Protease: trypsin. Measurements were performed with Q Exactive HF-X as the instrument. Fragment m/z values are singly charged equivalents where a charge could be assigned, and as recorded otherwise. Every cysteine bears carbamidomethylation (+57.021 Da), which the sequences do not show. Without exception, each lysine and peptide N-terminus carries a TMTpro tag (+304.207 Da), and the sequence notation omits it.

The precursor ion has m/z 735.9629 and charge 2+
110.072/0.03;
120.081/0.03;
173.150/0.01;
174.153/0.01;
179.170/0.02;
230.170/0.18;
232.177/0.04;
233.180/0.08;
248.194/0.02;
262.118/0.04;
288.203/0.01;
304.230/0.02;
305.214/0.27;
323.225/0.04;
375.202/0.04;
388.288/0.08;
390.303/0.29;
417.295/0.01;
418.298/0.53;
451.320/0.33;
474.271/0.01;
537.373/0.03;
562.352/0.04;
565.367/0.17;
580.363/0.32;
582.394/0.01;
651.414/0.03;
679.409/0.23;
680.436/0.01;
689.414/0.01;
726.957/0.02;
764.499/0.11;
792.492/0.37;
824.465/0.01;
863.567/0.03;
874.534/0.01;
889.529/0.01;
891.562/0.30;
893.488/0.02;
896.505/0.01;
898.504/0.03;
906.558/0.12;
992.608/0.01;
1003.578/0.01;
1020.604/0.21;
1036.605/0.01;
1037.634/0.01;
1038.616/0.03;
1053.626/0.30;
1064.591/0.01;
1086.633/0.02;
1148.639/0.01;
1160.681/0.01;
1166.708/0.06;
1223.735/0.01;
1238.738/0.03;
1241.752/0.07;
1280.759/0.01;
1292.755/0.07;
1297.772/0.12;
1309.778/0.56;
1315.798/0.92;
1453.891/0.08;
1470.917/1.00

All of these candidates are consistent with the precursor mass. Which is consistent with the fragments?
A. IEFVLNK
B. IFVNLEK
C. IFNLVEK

The answer is C, IFNLVEK.

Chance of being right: 99%
Fragment matches:
451.320 → y1
580.363 → y2
906.558 → y5
1053.626 → y6
418.298 → b1
565.367 → b2
679.409 → b3
792.492 → b4
891.562 → b5
1020.604 → b6
562.352 → y2-H2O
889.529 → y5-NH3
1036.605 → y6-NH3
874.534 → b5-NH3
1003.578 → b6-NH3
390.303 → a1
537.373 → a2
651.414 → a3
764.499 → a4
863.567 → a5
992.608 → a6
726.957 → p-H2O++
1470.917 → p
262.118 → internal FN
375.202 → internal FNL
474.271 → internal FNLV
120.081 → imm F
305.214 → whole tag